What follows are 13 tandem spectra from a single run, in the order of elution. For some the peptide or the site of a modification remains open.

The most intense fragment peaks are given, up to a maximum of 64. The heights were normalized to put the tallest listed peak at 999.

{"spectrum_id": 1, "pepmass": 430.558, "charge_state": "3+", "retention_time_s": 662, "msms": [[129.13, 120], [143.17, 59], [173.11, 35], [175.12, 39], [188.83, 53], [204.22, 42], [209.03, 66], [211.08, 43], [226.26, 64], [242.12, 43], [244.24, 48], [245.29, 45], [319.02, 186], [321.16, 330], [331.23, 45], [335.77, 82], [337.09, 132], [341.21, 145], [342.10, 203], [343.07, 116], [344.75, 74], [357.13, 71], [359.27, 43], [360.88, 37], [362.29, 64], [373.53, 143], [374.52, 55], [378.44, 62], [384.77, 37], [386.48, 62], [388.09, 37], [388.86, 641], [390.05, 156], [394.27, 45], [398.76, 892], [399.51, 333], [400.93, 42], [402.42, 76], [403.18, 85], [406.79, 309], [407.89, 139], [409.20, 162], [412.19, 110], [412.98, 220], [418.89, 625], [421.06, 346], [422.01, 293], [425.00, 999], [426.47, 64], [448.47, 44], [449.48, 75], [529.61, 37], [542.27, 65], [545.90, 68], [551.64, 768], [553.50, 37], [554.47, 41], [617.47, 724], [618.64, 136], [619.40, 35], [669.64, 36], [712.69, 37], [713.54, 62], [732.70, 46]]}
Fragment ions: none
Proposed sequence: no reliable match

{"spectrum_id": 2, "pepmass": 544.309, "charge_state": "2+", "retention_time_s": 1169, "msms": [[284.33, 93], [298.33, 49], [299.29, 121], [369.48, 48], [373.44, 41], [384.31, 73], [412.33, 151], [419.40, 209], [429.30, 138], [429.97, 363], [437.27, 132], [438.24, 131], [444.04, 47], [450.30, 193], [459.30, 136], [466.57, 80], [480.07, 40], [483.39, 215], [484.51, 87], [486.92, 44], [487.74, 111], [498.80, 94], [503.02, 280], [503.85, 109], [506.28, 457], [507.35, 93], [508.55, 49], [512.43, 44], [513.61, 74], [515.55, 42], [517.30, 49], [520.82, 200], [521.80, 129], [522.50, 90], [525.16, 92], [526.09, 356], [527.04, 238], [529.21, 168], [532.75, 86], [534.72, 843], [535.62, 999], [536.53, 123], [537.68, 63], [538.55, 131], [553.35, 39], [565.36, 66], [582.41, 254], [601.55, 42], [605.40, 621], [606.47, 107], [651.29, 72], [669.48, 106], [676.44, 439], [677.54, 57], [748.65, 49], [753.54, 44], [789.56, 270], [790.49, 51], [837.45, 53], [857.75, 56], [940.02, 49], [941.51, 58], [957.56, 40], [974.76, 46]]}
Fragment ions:
  299.29 b3
  384.31 a4
  412.33 b4
  419.40 y4
  459.30 y9^2
  483.39 b5
  484.51 b5 M+1
  487.74 y10^2
  506.28 y5
  507.35 y5 M+1
  535.62 p-18^2
  565.36 b6-17
  582.41 b6
  605.40 y6
  606.47 y6 M+1
  669.48 b7
  676.44 y7
  677.54 y7 M+1
  789.56 y8
  790.49 y8 M+1
  837.45 b9-17
  941.51 b10
  957.56 y10-17
Proposed sequence: LGQLAVSNASK
Reliability: 0.99
Competing matches: none
Formula: C46H82N14O16
Theoretical neutral mass: 1086.6033 Da
Residues whose order the peaks leave open: N8-S10

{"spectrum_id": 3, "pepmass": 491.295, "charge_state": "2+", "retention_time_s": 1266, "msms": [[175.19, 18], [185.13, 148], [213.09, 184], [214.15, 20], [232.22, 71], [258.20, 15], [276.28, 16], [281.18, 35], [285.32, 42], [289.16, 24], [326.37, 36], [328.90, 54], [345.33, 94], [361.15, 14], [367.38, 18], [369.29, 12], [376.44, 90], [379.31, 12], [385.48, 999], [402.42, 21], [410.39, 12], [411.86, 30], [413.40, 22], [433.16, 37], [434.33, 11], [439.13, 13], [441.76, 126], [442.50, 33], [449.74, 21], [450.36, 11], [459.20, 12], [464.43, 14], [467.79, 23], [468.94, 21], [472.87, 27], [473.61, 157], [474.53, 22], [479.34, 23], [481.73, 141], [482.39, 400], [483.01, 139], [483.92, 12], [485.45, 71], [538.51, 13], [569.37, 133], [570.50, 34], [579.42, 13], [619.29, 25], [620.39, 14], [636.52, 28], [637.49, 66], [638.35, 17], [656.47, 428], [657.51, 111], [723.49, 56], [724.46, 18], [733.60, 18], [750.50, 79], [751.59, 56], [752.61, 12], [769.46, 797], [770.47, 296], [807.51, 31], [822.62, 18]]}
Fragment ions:
  185.13 a2
  213.09 b2
  232.22 y2
  285.32 y5^2
  326.37 b3
  328.90 y6^2
  345.33 y3
  385.48 y7^2
  413.40 b4
  441.76 y8^2
  569.37 y5
  570.50 y5 M+1
  637.49 b6
  656.47 y6
  657.51 y6 M+1
  750.50 b7
  769.46 y7
  770.47 y7 M+1
  807.51 b8
Proposed sequence: VILSSHLGR
Reliability: 0.90
Competing matches: none
Formula: C43H76N14O12
Theoretical neutral mass: 980.5767 Da
Residues whose order the peaks leave open: S5-H6

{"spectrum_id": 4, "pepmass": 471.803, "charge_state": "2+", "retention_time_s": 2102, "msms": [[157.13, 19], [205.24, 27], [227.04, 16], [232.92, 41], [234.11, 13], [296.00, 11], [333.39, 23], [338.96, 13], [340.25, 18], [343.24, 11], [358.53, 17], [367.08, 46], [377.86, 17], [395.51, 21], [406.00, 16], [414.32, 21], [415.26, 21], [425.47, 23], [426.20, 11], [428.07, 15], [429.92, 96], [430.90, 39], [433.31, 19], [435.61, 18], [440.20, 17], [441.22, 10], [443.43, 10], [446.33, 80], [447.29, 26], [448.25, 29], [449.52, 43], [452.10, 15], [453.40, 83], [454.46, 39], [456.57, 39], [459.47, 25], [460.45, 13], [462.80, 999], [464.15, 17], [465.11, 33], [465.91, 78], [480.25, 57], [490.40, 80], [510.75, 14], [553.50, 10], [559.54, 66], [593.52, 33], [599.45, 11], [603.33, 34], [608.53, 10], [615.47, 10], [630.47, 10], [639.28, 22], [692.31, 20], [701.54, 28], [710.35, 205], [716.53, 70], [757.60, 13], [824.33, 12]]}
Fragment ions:
  333.39 y3
  446.33 y4
  447.29 y4 M+1
  462.80 p-18^2
  480.25 b5-17
  559.54 y5
  593.52 b6-17
  701.54 y7
Proposed sequence: QLAALLVSK
Reliability: 0.90
Competing matches: none
Formula: C43H79N11O12
Theoretical neutral mass: 941.5910 Da
Residues whose order the peaks leave open: Q1-L2, V7-K9

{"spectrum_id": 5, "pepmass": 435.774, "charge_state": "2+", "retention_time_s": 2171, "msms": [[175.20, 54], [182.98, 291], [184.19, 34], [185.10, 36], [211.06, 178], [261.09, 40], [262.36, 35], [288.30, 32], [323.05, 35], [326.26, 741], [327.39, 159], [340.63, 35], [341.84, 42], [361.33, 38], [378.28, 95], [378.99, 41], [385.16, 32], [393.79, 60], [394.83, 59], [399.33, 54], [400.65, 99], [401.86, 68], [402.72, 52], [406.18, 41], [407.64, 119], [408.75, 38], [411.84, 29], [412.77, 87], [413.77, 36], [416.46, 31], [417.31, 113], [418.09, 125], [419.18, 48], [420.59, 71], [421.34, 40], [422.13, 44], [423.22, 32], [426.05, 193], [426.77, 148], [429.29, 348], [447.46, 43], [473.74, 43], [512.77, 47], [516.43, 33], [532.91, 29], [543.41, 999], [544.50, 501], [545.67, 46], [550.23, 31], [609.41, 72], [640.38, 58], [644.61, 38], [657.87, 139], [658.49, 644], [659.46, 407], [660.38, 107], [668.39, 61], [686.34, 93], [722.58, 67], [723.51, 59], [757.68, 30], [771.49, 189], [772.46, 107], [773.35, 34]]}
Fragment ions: none
Proposed sequence: no confident match

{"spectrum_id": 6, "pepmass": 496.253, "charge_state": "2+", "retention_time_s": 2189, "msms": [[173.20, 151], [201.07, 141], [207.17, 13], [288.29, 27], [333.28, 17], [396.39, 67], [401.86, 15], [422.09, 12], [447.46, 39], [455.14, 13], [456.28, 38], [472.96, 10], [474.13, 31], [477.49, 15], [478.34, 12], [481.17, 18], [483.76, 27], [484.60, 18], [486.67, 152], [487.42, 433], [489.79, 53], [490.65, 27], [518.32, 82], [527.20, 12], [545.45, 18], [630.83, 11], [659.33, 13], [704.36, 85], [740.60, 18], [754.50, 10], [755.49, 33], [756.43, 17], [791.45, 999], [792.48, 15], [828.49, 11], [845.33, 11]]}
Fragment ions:
  173.20 a2
  201.07 b2
  288.29 b3
  396.39 y6^2
  447.46 y3
  487.42 p-18^2
  704.36 y5
  791.45 y6
  792.48 y6 M+1
Proposed sequence: LSSAWNWK
Reliability: 0.65
Competing matches: LSSWANWK (confidence 0.10)
The peaks leave doubt about the order of one residue pair.

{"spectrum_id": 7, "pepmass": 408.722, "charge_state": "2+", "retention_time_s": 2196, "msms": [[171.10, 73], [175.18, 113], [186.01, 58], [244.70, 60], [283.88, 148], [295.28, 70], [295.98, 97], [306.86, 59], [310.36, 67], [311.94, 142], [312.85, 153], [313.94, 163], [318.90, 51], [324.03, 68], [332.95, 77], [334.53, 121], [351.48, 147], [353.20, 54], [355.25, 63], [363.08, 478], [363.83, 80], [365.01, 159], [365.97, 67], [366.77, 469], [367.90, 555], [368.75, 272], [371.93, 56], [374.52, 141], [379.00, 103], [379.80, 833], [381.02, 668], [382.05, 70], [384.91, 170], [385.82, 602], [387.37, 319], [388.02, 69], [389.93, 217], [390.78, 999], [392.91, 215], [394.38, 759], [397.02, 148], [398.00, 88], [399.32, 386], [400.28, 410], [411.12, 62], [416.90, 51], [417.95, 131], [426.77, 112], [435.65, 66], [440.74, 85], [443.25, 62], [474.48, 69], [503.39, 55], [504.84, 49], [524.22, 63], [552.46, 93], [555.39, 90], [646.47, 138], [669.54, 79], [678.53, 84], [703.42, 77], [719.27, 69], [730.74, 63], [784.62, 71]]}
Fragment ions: none
Proposed sequence: no confident match

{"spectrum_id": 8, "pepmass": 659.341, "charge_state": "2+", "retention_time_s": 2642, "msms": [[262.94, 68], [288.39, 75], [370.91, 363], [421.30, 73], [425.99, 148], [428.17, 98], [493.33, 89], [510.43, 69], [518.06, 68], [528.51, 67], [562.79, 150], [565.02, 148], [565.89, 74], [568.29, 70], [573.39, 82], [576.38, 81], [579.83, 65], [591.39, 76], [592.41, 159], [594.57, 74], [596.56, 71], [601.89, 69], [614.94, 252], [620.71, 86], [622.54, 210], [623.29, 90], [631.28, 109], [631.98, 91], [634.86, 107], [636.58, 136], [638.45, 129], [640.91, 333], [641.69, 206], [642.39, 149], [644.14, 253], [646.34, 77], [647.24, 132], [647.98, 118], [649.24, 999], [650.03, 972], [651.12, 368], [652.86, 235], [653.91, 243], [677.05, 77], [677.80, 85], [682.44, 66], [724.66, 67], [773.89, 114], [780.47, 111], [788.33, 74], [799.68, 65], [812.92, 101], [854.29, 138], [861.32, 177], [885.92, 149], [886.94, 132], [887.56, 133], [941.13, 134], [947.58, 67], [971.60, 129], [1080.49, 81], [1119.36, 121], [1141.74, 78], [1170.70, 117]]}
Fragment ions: none
Proposed sequence: none found

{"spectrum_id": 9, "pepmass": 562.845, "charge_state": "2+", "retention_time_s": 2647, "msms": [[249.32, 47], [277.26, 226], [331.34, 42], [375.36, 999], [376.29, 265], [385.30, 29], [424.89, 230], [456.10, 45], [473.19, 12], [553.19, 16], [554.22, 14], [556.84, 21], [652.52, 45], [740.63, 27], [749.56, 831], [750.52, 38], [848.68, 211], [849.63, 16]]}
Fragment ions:
  249.32 a2
  277.26 b2
  375.36 y7^2
  376.29 b3
  385.30 y3
  424.89 y8^2
  652.52 y6
  740.63 b7
  749.56 y7
  750.52 y7 M+1
  848.68 y8
  849.63 y8 M+1
Proposed sequence: IYVPPGIPLR
Reliability: 0.90
Competing matches: none
Formula: C55H89N13O12
Theoretical neutral mass: 1123.6754 Da
Residues whose order the peaks leave open: I1-Y2, P5-I7, P8-R10

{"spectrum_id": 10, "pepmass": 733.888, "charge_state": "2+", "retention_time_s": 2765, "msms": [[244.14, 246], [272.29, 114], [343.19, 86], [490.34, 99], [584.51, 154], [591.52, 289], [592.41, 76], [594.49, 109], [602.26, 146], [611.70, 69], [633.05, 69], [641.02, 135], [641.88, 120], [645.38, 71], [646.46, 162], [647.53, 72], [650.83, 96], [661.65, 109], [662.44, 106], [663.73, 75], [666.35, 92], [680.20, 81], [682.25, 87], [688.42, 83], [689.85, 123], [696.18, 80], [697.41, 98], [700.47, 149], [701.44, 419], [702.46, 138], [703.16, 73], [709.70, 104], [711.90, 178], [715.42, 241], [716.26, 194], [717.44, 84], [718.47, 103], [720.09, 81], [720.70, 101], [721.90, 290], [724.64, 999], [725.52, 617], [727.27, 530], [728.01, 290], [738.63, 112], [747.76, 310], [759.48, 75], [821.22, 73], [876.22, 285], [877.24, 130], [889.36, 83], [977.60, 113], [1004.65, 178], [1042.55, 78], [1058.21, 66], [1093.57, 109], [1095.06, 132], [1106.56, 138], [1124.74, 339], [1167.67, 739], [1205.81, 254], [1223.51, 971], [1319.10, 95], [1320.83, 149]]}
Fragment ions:
  244.14 y2
  272.29 a2
  343.19 y3
  490.34 y4
  584.51 y10^2
  591.52 y5
  641.02 y11^2
  703.16 b5-17
  724.64 p-18^2
  747.76 y7
  759.48 b6-18
  977.60 b8
  1004.65 y9
  1106.56 b9-18
  1124.74 b9
  1167.67 y10
  1205.81 b10-18
  1223.51 b10
  1320.83 b11
Proposed sequence: WLYEQGVTFVPK
Reliability: 0.99
Competing matches: none
Formula: C72H103N15O18
Theoretical neutral mass: 1465.7606 Da
Residues whose order the peaks leave open: E4-Q5, G6-V7

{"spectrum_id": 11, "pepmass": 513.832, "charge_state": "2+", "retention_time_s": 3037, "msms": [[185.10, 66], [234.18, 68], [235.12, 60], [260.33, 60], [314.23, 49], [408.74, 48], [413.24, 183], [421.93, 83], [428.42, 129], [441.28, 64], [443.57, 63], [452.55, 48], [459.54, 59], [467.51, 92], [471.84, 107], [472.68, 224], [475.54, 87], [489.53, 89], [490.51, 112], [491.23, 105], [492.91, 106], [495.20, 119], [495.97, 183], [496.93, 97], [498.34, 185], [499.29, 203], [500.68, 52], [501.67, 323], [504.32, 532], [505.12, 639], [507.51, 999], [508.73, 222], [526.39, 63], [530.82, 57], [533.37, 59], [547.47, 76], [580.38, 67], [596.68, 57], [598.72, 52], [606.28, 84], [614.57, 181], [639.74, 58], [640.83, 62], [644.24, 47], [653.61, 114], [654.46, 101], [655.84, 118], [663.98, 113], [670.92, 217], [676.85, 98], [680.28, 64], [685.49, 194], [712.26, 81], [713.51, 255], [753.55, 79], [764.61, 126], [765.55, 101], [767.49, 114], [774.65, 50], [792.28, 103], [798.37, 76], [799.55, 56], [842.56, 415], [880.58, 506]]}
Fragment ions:
  185.10 b2
  260.33 y2
  314.23 b3
  413.24 b4
  421.93 y7^2
  498.34 a5
  505.12 p-18^2
  526.39 b5
  614.57 y5
  713.51 y6
  767.49 b7
  842.56 y7
  880.58 b8
Proposed sequence: ALEVIQLLK
Reliability: 0.99
Competing matches: none
Formula: C48H87N11O13
Theoretical neutral mass: 1025.6485 Da
Residues whose order the peaks leave open: A1-L2, Q6-L7

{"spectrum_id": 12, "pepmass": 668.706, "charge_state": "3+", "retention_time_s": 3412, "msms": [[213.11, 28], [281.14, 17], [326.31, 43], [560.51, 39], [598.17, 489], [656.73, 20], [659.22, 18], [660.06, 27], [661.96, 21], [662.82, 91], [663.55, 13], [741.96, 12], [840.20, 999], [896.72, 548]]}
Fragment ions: none
Proposed sequence: not identified

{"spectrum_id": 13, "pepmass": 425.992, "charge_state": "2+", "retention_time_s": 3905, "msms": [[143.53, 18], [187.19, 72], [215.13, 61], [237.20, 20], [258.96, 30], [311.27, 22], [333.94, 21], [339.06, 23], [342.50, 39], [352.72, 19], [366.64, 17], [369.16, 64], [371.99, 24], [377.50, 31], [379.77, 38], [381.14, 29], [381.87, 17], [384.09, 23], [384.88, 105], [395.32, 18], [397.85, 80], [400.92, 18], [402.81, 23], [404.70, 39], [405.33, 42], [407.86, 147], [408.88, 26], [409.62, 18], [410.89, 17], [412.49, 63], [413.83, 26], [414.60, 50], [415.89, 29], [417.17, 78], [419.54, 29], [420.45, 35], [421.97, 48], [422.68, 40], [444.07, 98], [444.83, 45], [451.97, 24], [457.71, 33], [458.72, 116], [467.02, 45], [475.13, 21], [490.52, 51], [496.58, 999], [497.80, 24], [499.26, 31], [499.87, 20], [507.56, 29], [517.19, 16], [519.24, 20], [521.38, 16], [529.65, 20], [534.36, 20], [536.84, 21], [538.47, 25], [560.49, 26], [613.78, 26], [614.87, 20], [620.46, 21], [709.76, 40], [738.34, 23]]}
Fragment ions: none
Proposed sequence: no confident match

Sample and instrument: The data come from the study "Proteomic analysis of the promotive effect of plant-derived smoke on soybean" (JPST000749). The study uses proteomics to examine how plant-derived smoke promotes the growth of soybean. Sample conditions: organism: Glycine max (soybean). The digest was prepared with trypsin. MS/MS acquired on LTQ Orbitrap. Fragments were measured at unit resolution, so match them within 0.5 m/z.